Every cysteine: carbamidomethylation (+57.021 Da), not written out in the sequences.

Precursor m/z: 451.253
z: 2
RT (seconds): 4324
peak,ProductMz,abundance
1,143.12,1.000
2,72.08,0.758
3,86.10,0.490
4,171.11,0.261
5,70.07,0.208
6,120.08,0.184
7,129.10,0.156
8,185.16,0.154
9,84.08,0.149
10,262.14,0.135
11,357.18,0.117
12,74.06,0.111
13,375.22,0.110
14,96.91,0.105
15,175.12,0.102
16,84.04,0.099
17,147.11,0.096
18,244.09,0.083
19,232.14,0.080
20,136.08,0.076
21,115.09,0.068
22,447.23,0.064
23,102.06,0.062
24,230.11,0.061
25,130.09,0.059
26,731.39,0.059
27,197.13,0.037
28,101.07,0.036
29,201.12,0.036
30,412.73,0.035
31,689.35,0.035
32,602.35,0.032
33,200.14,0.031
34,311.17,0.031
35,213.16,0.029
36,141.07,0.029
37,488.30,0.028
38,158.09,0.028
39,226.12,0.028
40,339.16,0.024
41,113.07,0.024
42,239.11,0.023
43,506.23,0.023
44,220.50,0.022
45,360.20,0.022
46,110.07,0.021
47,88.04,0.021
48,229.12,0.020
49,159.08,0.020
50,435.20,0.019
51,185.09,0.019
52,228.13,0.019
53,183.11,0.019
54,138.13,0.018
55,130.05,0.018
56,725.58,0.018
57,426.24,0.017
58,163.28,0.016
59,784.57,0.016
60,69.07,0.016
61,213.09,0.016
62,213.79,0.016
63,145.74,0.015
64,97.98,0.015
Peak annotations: 147.11 y1 +K; 262.14 y2 +D; 375.22 y3 +I; 488.30 y4 +I; 602.35 y5 +N; 731.39 y6 +E; 171.11 b2 +AV; 129.10 y1-H2O; 130.09 y1-NH3; 143.12 a2; 200.14 NI-CO internal; 201.12 VE-CO internal; 228.13 NI internal; 229.12 VE internal; 244.09 EN internal; 339.16 ENI-H2O internal; 357.18 ENI internal; 72.08 imm V; 84.04 imm E-H2O; 84.08 imm K-NH3; 86.10 imm L/I; 88.04 imm D; 102.06 imm E
Sequence: AVENIIDK
Reliability: very strong, 99%
Other candidates: none
Mods: none
Elemental formula: C39H68N10O14
Calculated mass: 900.4916 Da
Matched intensity: 67%
Backbone bonds with an ion: 6 of 7
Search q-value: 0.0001
Neutral mass: 900.491 Da
Order taken from the database: A1-V2

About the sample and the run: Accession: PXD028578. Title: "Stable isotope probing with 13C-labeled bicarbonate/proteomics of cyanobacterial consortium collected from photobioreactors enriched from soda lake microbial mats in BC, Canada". The sample: organism: cyanobacterial consortium (Candidatus Phormidium alkaliphilum with heterotrophic bacteria); material: cell pellet; treatment: 13C-bicarbonate (2% 13C); setting: stirred photobioreactor, 16:8 h light:dark. Protease used: trypsin. How were the spectra acquired? On Q Exactive, using HCD.